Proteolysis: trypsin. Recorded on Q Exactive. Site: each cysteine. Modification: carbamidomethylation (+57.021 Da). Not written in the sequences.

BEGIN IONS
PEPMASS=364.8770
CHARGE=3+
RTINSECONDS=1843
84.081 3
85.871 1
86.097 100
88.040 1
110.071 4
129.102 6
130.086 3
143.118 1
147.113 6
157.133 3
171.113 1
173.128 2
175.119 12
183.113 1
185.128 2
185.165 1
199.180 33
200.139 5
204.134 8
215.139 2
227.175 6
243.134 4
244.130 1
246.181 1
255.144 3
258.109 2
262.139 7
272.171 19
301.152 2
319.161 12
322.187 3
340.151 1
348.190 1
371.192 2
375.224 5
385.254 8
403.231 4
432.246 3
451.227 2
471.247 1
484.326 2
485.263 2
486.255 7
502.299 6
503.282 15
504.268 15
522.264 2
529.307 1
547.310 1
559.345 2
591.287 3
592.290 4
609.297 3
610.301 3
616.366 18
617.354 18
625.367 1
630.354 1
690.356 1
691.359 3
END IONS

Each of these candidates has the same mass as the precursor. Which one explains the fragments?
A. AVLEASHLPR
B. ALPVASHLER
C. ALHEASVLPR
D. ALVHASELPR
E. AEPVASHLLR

Candidate C. The number of matched b and y ions is 4 for A, 2 for B, 9 for C, 4 for D and 2 for E.

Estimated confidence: secure
Ion assignments: 86.097 is Imm-L/I, 272.171 is y2, 175.119 is y1, 385.254 is y3, 110.071 is Imm-H, 157.133 is a2, 255.144 is y2-NH3, 591.287 is b6-H2O, 322.187 is b3, 609.297 is b6, 451.227 is b4, 522.264 is b5, 185.128 is b2, 484.326 is y4, 690.356 is b7-H2O, 625.367 is y6-NH3
Likely interfering peptide: IIALDGK/2 at m/z 365.23, with 147.113 is y1, 204.134 is y2, 227.175 is b2, 319.161 is y3, 432.246 is y4, 503.282 is y5, 616.366 is y6